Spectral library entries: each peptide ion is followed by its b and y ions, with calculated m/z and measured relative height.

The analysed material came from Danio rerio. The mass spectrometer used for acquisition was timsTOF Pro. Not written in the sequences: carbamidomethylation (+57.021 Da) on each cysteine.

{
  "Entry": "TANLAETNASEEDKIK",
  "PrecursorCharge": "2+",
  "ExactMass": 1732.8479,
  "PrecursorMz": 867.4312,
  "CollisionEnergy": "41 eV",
  "mz_values": [260.197, 287.135, 388.292, 400.219, 471.256, 503.319, 600.299, 632.361, 701.346, 761.404, 848.436, 886.427, 919.473, 1033.516, 1134.564, 1263.606, 1334.643],
  "intensity_values": [115, 679, 423, 538, 819, 717, 922, 282, 269, 371, 999, 256, 474, 525, 538, 128, 115],
  "annotation": ["y2", "b3", "y3", "b4", "b5", "y4", "b6", "y5", "b7", "y6", "y7", "b9", "y8", "y9", "y10", "y11", "y12"]
}

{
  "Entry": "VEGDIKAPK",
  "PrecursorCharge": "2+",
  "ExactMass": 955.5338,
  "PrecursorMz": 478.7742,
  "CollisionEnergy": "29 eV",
  "mz_values": [244.166, 443.298, 514.251, 556.382, 671.409, 713.383, 728.430, 857.473],
  "intensity_values": [999, 107, 500, 714, 107, 285, 428, 416],
  "annotation": ["y2", "y4", "b5", "y5", "y6", "b7", "y7", "y8"]
}

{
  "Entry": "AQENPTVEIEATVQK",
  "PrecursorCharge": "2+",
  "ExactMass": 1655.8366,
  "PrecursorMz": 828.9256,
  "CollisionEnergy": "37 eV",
  "mz_values": [275.171, 329.146, 374.240, 443.188, 475.287, 540.241, 546.325, 641.289, 675.367, 740.357, 788.451, 869.400, 917.494, 982.484, 1016.562, 1111.527, 1117.610, 1214.663, 1283.611, 1328.706, 1457.748, 1510.738],
  "intensity_values": [72, 790, 218, 999, 685, 306, 508, 89, 572, 370, 250, 298, 516, 346, 290, 72, 89, 362, 177, 81, 210, 72],
  "annotation": ["y2", "b3", "y3", "b4", "y4", "b5", "y5", "b6", "y6", "b7", "y7", "b8", "y8", "b9", "y9", "b10", "y10", "y11", "b12", "y12", "y13", "b14"]
}

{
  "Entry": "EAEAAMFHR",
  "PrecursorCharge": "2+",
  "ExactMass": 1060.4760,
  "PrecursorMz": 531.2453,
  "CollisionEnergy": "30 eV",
  "mz_values": [201.087, 312.178, 330.130, 401.167, 459.246, 472.204, 590.287, 603.244, 661.324, 732.361, 750.313, 861.404, 887.372, 932.441],
  "intensity_values": [71, 112, 170, 99, 775, 233, 903, 39, 999, 744, 25, 282, 12, 85],
  "annotation": ["b2", "y2", "b3", "b4", "y3", "b5", "y4", "b6", "y5", "y6", "b7", "y7", "b8", "y8"]
}

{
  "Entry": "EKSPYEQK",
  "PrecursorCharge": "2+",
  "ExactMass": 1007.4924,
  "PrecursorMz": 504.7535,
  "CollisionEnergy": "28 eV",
  "mz_values": [258.145, 275.171, 345.177, 404.214, 567.277, 605.293, 664.330, 734.336, 751.362, 879.457],
  "intensity_values": [99, 330, 330, 58, 264, 62, 999, 91, 623, 95],
  "annotation": ["b2", "y2", "b3", "y3", "y4", "b5", "y5", "b6", "y6", "y7"]
}

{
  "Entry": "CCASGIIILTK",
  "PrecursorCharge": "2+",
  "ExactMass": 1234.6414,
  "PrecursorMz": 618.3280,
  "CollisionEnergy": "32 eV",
  "mz_values": [248.160, 321.069, 361.245, 392.106, 474.329, 479.138, 536.159, 587.413, 649.243, 700.497, 757.518, 762.327, 844.550, 875.411, 915.587, 988.495, 1075.618],
  "intensity_values": [77, 792, 827, 215, 577, 465, 86, 999, 293, 95, 964, 456, 861, 164, 680, 207, 474],
  "annotation": ["y2", "b2", "y3", "b3", "y4", "b4", "b5", "y5", "b6", "y6", "y7", "b7", "y8", "b8", "y9", "b9", "y10"]
}

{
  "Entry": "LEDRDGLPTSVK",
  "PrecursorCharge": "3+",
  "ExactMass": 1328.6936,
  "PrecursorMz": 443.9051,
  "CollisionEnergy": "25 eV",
  "mz_values": [266.160, 333.213, 434.261, 486.777, 514.262, 531.314, 544.291, 608.812, 629.289, 686.310, 701.419, 799.394],
  "intensity_values": [770, 531, 999, 552, 302, 791, 593, 593, 479, 458, 114, 135],
  "annotation": ["y5^2", "y3", "y4", "y9^2", "b4", "y5", "y10^2", "y11^2", "b5", "b6", "y7", "b7"]
}

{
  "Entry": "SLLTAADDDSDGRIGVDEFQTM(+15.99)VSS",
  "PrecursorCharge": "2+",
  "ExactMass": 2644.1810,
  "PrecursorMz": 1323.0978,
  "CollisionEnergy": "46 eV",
  "mz_values": [314.207, 415.255, 439.186, 486.292, 540.233, 557.329, 668.292, 672.356, 787.383, 815.360, 902.410, 944.403, 989.442, 1059.430, 1104.469, 1317.592, 1328.604],
  "intensity_values": [777, 666, 999, 856, 856, 301, 460, 856, 619, 349, 285, 396, 301, 460, 380, 301, 285],
  "annotation": ["b3", "b4", "y4", "b5", "y5", "b6", "y6", "b7", "b8", "y7", "b9", "y8", "b10", "y9", "b11", "b13", "y12"]
}